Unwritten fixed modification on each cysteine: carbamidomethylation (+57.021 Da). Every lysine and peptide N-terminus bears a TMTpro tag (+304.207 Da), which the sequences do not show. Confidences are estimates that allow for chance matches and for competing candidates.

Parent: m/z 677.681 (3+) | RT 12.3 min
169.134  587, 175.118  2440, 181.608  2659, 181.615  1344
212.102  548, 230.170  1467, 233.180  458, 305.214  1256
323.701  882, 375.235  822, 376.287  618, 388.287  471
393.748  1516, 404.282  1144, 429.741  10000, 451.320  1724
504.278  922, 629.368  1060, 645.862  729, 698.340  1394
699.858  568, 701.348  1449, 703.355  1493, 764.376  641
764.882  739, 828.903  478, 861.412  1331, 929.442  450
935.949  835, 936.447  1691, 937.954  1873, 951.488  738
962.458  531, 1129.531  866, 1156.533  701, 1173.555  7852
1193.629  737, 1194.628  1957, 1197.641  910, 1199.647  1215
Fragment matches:
b5²⁺ 429.741
y10 1173.555
y1 175.118
y7 861.412
intact tag 305.214
b3-NH3 629.368
y4 504.278
b3²⁺ 323.701
y3 375.235
y10-NH3 1156.533
b10²⁺ 699.858
int PN 212.102
y8 962.458
b12²⁺ 828.903
Possible peptides:
  ANRPDPNTPMEETVR, almost certain, 99%
Formula: C78[13C]7H140N24[15N]2O29S; Calculated monoisotopic mass: 2030.0176 Da; Intensity explained: 50%; Backbone bonds with an ion: 8 of 14; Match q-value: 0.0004; Source protein: Voltage-gated potassium channel subunit beta-2 (KCNAB2, Q13303); Residues: 157-171; Neutral mass: 2030.021 Da; Peptide ends: one end was not made by the enzyme

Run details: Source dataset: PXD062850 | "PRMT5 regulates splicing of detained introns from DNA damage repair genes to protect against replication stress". The sample is from Homo sapiens. Urea lysis, reduction and alkylation, chloroform-methanol precipitation, LysC/trypsin digestion, TMT labelling, basic pH reversed-phase fractionation (96 concatenated to 24, 12 analysed), LC-MS/MS on Orbitrap Eclipse. Experimental condition: material: Merkel cell carcinoma cells. The digesting enzyme was trypsin. Data were collected with HCD fragmentation on Orbitrap Eclipse.